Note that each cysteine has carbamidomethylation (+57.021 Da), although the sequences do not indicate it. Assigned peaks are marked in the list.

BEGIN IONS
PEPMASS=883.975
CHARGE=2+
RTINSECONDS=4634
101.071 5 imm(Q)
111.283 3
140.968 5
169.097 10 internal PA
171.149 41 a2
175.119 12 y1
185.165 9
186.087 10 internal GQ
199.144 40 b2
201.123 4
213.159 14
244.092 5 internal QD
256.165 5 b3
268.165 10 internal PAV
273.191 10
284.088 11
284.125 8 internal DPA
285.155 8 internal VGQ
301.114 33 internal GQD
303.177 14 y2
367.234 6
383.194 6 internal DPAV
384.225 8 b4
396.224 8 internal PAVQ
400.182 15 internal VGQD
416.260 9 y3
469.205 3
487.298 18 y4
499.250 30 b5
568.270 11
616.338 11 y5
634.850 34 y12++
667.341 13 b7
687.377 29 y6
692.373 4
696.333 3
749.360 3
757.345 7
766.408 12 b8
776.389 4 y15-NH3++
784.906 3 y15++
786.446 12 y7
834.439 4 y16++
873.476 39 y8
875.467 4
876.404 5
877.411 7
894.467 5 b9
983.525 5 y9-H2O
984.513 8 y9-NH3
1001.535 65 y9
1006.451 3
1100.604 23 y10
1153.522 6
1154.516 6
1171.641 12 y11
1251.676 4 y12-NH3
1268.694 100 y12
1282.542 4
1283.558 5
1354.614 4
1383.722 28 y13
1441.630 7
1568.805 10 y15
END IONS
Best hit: VVGQDPAVQSVAEAIQR (confidence 0.99)
Chemical formula: C75H127N23O26 | Calculated monoisotopic mass: 1765.9323 Da | Explained intensity: 83% | Cleavages seen: 16 of 16 | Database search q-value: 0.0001 | Source protein: Clp R domain-containing protein (AXG93_2528s1600, A0A176WPN8) | Protein positions: 680-696 | Protein's organism: Marchantia polymorpha

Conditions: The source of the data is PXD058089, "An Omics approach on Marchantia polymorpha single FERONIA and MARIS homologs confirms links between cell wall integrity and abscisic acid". Sample organism: Marchantia polymorpha. Experimental condition: run type: fraction series; material: thallus with rhizoids; pooled conditions: Tak-1, Tak-2, Mpfer-1, Mpmri-1; extract: strong cation exchange fractionation; fraction: SCX fraction 5. Digest: trypsin. Tandem mass spectra were obtained on Q Exactive Plus by means of HCD fragmentation.